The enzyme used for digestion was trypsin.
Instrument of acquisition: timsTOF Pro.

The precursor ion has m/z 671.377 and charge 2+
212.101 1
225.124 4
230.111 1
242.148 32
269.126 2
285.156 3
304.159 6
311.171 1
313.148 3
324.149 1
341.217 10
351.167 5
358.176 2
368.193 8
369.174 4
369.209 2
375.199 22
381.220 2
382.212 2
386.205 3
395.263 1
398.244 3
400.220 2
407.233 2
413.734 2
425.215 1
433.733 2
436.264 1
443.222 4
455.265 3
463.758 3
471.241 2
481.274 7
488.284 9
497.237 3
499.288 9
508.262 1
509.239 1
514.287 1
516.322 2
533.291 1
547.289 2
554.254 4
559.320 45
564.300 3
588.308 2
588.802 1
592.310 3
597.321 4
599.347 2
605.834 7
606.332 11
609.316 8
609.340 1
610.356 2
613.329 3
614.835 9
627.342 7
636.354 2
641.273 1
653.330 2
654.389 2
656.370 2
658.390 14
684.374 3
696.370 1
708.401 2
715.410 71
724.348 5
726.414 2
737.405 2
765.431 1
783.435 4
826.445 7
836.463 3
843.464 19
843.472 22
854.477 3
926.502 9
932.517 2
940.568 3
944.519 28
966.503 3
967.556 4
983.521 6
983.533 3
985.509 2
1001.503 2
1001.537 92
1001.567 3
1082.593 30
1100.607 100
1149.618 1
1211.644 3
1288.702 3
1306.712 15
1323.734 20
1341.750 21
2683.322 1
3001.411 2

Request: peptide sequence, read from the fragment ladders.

The precursor at m/z 671.377, charge 2+, has a neutral mass of 1340.739 Da.

The y series is read from the C-terminus and starts from water plus a proton (19.018):
y2 304.159: +285.141 = maybe E + R, or V + W; order not shown
y3 375.199: +71.040 = A
y4 488.284: +113.085 = L/I
y5 559.320: +71.036 = A
y6 658.390: +99.070 = V
y7 715.410: +57.020 = G
y8 843.472: +128.062 = Q
y9 944.519: +101.047 = T
y10 1001.537: +57.018 = G
y11 1100.607: +99.070 = V
The last y ion falls 241.14 short of MH+, which corresponds to maybe L/I + Q; order not shown

b ions: N-terminus first, starting mass one proton (1.007):
b2 242.148: +241.141 = maybe L/I + Q; order not shown
b3 341.217: +99.069 = V
b4 398.244: +57.027 = G
b5 499.288: +101.044 = T
b6 627.342: +128.054 = Q
b7 684.374: +57.032 = G
b8 783.435: +99.061 = V
b9 854.477: +71.042 = A
b10 967.556: +113.079 = L/I
Between the last b ion and the whole peptide (MH+ - H2O): 356.18 = a gap, not read here

So far the sequence reads (241.141 Da)VGTQGVALA(285.141 Da), with masses in place of the unread parts. Each L may be isoleucine.

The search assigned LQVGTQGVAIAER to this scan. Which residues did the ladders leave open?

241.141 = LQ (calculated 241.143)
285.141 = ER (calculated 285.144)
The whole peptide comes to 1340.741 Da, against 1340.739 measured.

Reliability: near certain, 99%
Peaks accounted for:
225.124	b2-17
242.148	b2
285.156	int(QVG)
304.159	y2
341.217	b3
358.176	y3-17
375.199	y3
381.220	b4-17
386.205	int(QVGT)
398.244	b4
463.758	y9-18(2+)
481.274	b5-18
488.284	y4
499.288	b5
559.320	y5
605.834	y12-18(2+)
609.340	b6-18
614.835	y12(2+)
627.342	b6
656.370	a7
658.390	y6
684.374	b7
715.410	y7
765.431	b8-18
783.435	b8
826.445	y8-17
836.463	b9-18
843.472	y8
854.477	b9
926.502	y9-18
944.519	y9
967.556	b10
983.533	y10-18
1001.537	y10
1082.593	y11-18
1100.607	y11
1149.618	b12-18
1211.644	y12-17
1341.750	p